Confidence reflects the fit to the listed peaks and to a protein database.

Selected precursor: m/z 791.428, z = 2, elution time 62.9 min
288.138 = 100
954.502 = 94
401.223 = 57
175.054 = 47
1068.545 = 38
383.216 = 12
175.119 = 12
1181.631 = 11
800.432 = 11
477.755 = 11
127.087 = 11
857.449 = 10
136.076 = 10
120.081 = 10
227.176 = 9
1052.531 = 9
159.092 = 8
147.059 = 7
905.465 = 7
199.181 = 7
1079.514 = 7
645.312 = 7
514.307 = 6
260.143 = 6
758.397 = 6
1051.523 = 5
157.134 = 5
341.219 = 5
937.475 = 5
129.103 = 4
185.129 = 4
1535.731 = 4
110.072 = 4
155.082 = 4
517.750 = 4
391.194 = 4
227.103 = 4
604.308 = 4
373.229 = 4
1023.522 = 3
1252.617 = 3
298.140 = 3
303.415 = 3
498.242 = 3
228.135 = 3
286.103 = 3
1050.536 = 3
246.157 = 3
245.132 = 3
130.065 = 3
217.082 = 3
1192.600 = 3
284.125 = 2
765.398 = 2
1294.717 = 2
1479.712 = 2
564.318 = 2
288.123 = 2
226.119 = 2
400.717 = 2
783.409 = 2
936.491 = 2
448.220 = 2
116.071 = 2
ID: [Carbamyl]-MILLNPGPVNVSER
Match confidence: high
Not ruled out: -
Modifications: carbamylation on the N-terminus; Chemical formula: C68H116N20O21S; Calculated mass: 1580.8345 Da; Explained intensity: 78%; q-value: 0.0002; Protein match: 2-aminoethylphosphonate--pyruvate transaminase (phnW, A0A0S4KSK7); Residues: 1-14; Protein's organism: Candidatus Nitrospira; Neutral mass: 1580.841 Da
Ion assignments: 288.138: b2 | 954.502: y9 | 401.223: b3 | 175.054: b1 | 1068.545: y10 | 383.216: b3-H2O | 175.119: y1 | 1181.631: y11 | 800.432: y7 | 477.755: y9(2+) | 127.087: internal PG-CO | 857.449: y8 | 227.176: internal IL | 147.059: a1 | 199.181: internal IL-CO | 514.307: b4 | 260.143: a2 | 1051.523: y10-NH3 | 341.219: internal LLN | 937.475: y9-NH3 | 155.082: internal PG | 391.194: y3 | 604.308: y5 | 373.229: a3 | 228.135: internal LN | 1050.536: y10-H2O | 217.082: internal SE | 765.398: b7-NH3 | 1294.717: y12 | 564.318: internal PGPVNV | 400.717: y7(2+) | 936.491: y9-H2O

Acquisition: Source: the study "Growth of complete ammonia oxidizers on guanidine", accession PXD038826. Sample origin: Candidatus Nitrospira inopinata. The sample was digested using trypsin. Tandem mass spectra were obtained on Q Exactive HF by means of HCD fragmentation.